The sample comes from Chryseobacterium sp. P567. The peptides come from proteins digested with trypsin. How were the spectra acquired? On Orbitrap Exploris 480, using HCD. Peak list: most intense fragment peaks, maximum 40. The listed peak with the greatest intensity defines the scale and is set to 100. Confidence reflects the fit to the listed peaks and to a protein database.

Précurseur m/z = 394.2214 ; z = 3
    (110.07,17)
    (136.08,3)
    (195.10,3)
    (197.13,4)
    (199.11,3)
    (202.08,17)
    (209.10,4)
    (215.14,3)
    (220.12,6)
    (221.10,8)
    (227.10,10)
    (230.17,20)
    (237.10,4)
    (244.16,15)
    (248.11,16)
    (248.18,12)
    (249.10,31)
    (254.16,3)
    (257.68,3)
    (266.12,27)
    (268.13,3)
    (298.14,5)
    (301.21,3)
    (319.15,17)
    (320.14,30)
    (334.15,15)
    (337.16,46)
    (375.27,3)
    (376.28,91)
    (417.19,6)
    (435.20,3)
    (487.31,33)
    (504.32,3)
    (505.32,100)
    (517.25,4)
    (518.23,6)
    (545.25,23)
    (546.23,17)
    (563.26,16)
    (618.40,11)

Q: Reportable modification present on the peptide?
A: Yes, record a TMT 6/10/11-plex tag on K8.

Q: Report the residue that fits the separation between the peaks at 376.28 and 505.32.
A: The residue matching the gap of 129.04 is glutamate (E), residue mass 129.04.

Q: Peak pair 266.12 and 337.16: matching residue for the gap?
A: Peak-to-peak difference 71.04; matches alanine (A), residue mass 71.04.

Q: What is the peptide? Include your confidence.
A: QHAPEIEK(tmt) [very strong]

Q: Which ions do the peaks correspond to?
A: imm(H) at 110.07; int. PE-CO at 199.11; int. HA at 209.10; int. PE at 227.10; cleaved tag at 230.17; y2-H2O 2+ at 244.16; b2-H2O at 248.11; b2-NH3 at 249.10; b2 at 266.12; int. APE at 298.14; b3-H2O at 319.15; b3-NH3 at 320.14; b3 at 337.16; y1 at 376.28; b4-NH3 at 417.19; int. HAPE at 435.20; y2-H2O at 487.31; y2 at 505.32; b5-H2O at 545.25; b5-NH3 at 546.23; b5 at 563.26; y3 at 618.40

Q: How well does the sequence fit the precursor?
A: The theoretical m/z is 394.2223, which gives an error of -2.3 ppm.

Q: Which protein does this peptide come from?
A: NifU family protein (AOB46_17675, A0A0N1KRZ3, Chryseobacterium indologenes), residues 70 to 77 (not unique: other genes encoding it, 1).

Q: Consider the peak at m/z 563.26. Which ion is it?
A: m/z 563.26 = b5; the first 5 residues (QHAPE), charge 1+.

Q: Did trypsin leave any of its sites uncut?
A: It has none.